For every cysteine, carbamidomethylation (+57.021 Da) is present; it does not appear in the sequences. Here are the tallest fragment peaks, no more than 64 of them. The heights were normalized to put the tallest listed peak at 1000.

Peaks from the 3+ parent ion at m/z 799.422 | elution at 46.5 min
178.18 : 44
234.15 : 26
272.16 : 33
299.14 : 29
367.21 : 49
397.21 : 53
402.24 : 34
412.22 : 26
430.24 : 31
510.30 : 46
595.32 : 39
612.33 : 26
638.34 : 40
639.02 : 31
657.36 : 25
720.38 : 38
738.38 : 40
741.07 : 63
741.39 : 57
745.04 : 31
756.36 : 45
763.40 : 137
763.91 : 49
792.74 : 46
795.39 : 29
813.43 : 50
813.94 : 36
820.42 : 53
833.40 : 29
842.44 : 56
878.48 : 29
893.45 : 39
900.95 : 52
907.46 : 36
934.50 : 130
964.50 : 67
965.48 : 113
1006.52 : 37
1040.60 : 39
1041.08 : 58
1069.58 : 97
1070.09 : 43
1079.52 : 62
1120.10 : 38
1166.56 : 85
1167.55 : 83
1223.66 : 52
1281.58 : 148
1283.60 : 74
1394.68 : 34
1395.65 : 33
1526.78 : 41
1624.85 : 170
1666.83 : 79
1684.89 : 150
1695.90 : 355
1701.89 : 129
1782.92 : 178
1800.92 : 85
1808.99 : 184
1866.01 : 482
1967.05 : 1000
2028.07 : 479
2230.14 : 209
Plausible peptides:
1) ASTGLTGLAVSTNPHHTLSALYGK | 90%
Mods: none | Monoisotopic mass: 2395.2496 Da | Share of listed intensity explained: 43% | Bond coverage: 8 of 23 | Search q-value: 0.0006 | Species: Drosophila melanogaster | Precursor neutral mass: 2395.244 Da | Residues the ladder does not order: A1-L5, S11-N13, P14-L21, Y22-K24
Peak assignments:
178.18 : 44 = ?
234.15 : 26 = ?
272.16 : 33 = int. TGL
299.14 : 29 = b4-H2O
367.21 : 49 = y3
397.21 : 53 = ?
402.24 : 34 = a5
412.22 : 26 = b5-H2O
430.24 : 31 = b5
510.30 : 46 = ?
595.32 : 39 = ?
612.33 : 26 = y11^2
638.34 : 40 = ?
639.02 : 31 = ?
657.36 : 25 = ?
720.38 : 38 = ?
738.38 : 40 = ?
741.07 : 63 = ?
741.39 : 57 = ?
745.04 : 31 = ?
756.36 : 45 = ?
763.40 : 137 = y14^2
763.91 : 49 = ?
792.74 : 46 = ?
795.39 : 29 = ?
813.43 : 50 = ?
813.94 : 36 = ?
820.42 : 53 = ?
833.40 : 29 = ?
842.44 : 56 = ?
878.48 : 29 = ?
893.45 : 39 = ?
900.95 : 52 = ?
907.46 : 36 = ?
934.50 : 130 = ?
964.50 : 67 = ?
965.48 : 113 = ?
1006.52 : 37 = ?
1040.60 : 39 = ?
1041.08 : 58 = ?
1069.58 : 97 = ?
1070.09 : 43 = ?
1079.52 : 62 = ?
1120.10 : 38 = ?
1166.56 : 85 = ?
1167.55 : 83 = ?
1223.66 : 52 = y11
1281.58 : 148 = ?
1283.60 : 74 = ?
1394.68 : 34 = ?
1395.65 : 33 = ?
1526.78 : 41 = b16-H2O
1624.85 : 170 = y15
1666.83 : 79 = ?
1684.89 : 150 = ?
1695.90 : 355 = y16
1701.89 : 129 = ?
1782.92 : 178 = ?
1800.92 : 85 = ?
1808.99 : 184 = y17
1866.01 : 482 = y18
1967.05 : 1000 = y19
2028.07 : 479 = ?
2230.14 : 209 = ?

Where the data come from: Species: Drosophila melanogaster. Sample details: strain: S2 cells; material: nuclear extract; extract: immunoprecipitation eluate. Protease used: trypsin. Acquisition instrument: Orbitrap Fusion Lumos.